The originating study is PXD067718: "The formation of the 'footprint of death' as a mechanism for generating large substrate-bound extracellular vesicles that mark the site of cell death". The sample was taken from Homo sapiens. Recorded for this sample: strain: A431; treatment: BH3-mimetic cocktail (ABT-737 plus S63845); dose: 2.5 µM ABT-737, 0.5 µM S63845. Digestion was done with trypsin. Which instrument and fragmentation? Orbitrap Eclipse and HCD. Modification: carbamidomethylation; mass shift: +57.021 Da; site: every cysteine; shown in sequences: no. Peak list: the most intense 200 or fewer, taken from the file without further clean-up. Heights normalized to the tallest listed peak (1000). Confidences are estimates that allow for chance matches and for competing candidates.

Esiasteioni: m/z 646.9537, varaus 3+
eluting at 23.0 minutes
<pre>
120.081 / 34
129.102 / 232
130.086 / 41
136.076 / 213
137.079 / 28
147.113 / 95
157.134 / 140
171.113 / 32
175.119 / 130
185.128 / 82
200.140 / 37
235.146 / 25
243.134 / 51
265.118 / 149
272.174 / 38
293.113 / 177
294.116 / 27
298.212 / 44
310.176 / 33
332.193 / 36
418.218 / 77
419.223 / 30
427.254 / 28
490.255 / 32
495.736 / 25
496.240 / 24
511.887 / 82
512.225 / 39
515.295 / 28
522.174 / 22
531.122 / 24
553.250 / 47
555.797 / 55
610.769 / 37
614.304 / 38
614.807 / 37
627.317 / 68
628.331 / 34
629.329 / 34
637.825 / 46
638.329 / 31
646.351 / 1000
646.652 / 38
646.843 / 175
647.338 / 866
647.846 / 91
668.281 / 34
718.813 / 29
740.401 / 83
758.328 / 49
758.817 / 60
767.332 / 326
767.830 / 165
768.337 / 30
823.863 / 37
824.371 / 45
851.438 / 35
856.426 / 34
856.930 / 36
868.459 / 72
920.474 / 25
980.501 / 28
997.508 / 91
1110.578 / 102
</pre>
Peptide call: YELPTDDDTYEEHRR
Conf.: 99%
Molecular formula: C82H119N23O32 | Monoisotopic mass: 1937.8391 Da | Precursor error: +0.1 ppm | Backbone bonds with an ion: 8 of 14 | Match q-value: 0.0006 | From protein: E3 ubiquitin-protein ligase RNF181 (RNF181, Q9P0P0) | Residues: 118-132 | Order not fixed by the main ion series: Y1-E2, T9-R14
Annotated peaks: immonium Y (136.076), immonium Y M+1 (137.079), y1 (175.119), a2 (265.118), b2 (293.113), b2 M+1 (294.116), y7^2+ (495.736), y7^2+ M+1 (496.240), y12^3+ (511.887), y12^3+ M+1 (512.225), y8^2+ (553.250), y9^2+ (610.769), y10^2+ (668.281), y11^2+ (718.813), y12-18^2+ (758.328), y12-17^2+ (758.817), y12^2+ (767.332), y12^2+ M+1 (767.830), y12^2+ M+2 (768.337), y13^2+ (823.863), y13^2+ M+1 (824.371)
Further peaks fit a co-eluting peptide: AILEQISAHGQK, charge 2, m/z 647.86; its peaks: y1 (147.113), b2 (185.128), b3 (298.212), y3 (332.193), b4 (427.254), y6 (627.317), y7 (740.401), y8 (868.459), y9 (997.508)